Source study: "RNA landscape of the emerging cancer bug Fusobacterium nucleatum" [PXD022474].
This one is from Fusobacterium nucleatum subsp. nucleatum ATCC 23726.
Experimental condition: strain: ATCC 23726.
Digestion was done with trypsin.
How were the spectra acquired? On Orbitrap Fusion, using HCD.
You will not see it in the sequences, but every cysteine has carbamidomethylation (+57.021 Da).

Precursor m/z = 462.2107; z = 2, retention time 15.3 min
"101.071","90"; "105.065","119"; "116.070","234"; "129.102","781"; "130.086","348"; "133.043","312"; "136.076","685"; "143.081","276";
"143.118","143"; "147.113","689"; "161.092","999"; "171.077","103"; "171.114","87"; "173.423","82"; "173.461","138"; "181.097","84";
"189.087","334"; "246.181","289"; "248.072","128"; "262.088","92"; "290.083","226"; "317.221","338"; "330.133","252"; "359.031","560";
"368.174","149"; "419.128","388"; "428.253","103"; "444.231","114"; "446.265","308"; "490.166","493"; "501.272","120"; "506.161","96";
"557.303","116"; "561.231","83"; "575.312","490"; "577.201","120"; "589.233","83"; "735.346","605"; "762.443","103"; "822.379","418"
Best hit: TSCEEAVK
Estimated probability: 99%
Close rivals: none
Mods: only the fixed ones
Chemical formula: C36H62N10O16S
Monoisotopic mass: 922.4066 Da
Precursor mass error: +0.3 ppm
Share of listed intensity explained: 74%
Cleavages seen: 7 of 7
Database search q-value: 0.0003
Observed mass: 922.407 Da
Order taken from the database: none
Fragment annotation:
129.102: y_1-H2O
130.086: y_1-NH3
133.043: Imm-C(cam)
143.118: internal AV-CO
147.113: y_1
161.092: a_2
171.077: b_2-H2O
171.114: internal AV
189.087: b_2
246.181: y_2
248.072: internal SC
262.088: internal CE-CO
290.083: internal CE
317.221: y_3
330.133: internal EEA
368.174: y_6^2
419.128: internal CEE
428.253: y_4-H2O
446.265: y_4
490.166: internal CEEA
506.161: internal SCEE
557.303: y_5-H2O
575.312: y_5
735.346: y_6
822.379: y_7